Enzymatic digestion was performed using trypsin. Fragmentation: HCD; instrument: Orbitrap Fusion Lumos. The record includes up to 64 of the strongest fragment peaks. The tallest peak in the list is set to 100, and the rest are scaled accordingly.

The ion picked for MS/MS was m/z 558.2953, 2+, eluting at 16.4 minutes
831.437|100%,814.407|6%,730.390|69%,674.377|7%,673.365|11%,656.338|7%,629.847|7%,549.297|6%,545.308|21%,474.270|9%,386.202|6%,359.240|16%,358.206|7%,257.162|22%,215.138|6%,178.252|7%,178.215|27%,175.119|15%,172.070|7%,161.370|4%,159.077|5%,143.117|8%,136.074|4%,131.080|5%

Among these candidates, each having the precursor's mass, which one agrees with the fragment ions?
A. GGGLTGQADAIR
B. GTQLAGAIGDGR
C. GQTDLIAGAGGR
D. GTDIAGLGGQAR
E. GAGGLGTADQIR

GGGLTGQADAIR, candidate A.

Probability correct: 0.99
Matched peaks: y8 831.437, y7 730.390, y5 545.308, y3 359.240, y1 175.119, y6 673.365, y4 474.270, y6-NH3 656.338, b3 172.070, prec-H2O^2+ 549.297, int LT 215.138, y8-NH3 814.407, b5 386.202, int TG 159.077, int TG-CO 131.080